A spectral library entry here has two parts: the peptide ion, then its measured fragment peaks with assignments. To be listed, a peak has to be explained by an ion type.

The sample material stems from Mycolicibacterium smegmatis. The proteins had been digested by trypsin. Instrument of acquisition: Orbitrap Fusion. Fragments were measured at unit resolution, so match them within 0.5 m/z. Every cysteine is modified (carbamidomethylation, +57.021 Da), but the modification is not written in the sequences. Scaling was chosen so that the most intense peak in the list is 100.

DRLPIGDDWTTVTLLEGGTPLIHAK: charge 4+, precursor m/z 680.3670
129.11[18] (y1-H2O+)
130.07[74] (y1-NH3+)
159.11[100] (imm W)
201.16[18] (y2-NH3+)
218.24[14] (y2+)
255.13[13] (b2-NH3+)
272.01[11] (b2+)
339.97[27] (y6++)
355.22[41] (y3+)
356.15[14] (y3+ isotope)
385.19[35] (b3+)
468.32[27] (y4+)
534.84[14] (b9++)
568.34[14] (y11++)
585.45[11] (b10++)
595.44[27] (b5+)
596.43[9] (b5+ isotope)
652.40[13] (b6+)
709.03[9] (y20+++)
767.40[29] (b7+)
768.53[16] (b7+ isotope)
882.40[79] (b8+)
883.45[43] (b8+ isotope)
893.59[64] (y9+)
894.56[27] (y9+ isotope)
1022.59[37] (y10+)
1023.57[27] (y10+ isotope)
1068.57[12] (b9+)
1135.69[17] (y11+)
1136.72[13] (y11+ isotope)
1248.67[10] (y12+)
Conf.: 99%

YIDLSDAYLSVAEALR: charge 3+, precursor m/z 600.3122
136.09[99] (imm Y)
175.14[27] (y1+)
249.21[48] (a2+)
277.15[10] (b2+)
288.10[9] (y2+)
359.20[39] (y3+)
373.34[8] (y7++)
392.24[20] (b3+)
488.33[34] (y4+)
489.26[9] (y4+ isotope)
559.33[100] (y5+)
560.25[20] (y5+ isotope)
658.39[28] (y6+)
745.38[89] (y7+)
746.41[38] (y7+ isotope)
778.33[17] (b7+)
858.63[30] (y8+)
859.50[17] (y8+ isotope)
941.50[9] (b8+)
1021.61[11] (y9+)
Conf.: 99%

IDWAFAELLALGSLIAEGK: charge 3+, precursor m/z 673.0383
129.14[23] (y1-H2O+)
147.01[11] (y1+)
159.06[50] (imm W)
201.08[14] (a2+)
204.16[56] (y2+)
229.09[15] (b2+)
333.22[20] (y3+)
404.25[61] (y4+)
405.16[20] (y4+ isotope)
415.29[12] (b3+)
444.34[11] (y9++)
486.20[18] (b4+)
517.35[30] (y5+)
518.16[12] (y5+ isotope)
630.35[14] (y6+)
704.41[13] (b6+)
717.29[30] (y7+)
774.40[100] (y8+)
775.41[49] (y8+ isotope)
833.37[53] (b7+)
834.27[17] (b7+ isotope)
887.55[22] (y9+)
946.49[36] (b8+)
947.42[15] (b8+ isotope)
958.58[29] (y10+)
959.55[13] (y10+ isotope)
1059.54[15] (b9+)
Conf.: 99%

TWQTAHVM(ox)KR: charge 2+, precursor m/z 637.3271
159.08[14] (imm W)
175.15[58] (y1+)
260.15[100] (a2+)
288.16[59] (b2+)
416.23[15] (b3+)
549.42[23] (y4+)
550.46[49] (b9++)
587.06[26] (y9++)
628.14[30] (precursor-H2O++)
686.44[35] (y5+)
687.46[12] (y5+ isotope)
725.35[15] (b6+)
757.49[27] (y6+)
858.48[45] (y7+)
859.46[10] (y7+ isotope)
969.58[8] (y8-NH3+)
971.38[7] (b8+)
986.58[53] (y8+)
Conf.: 99%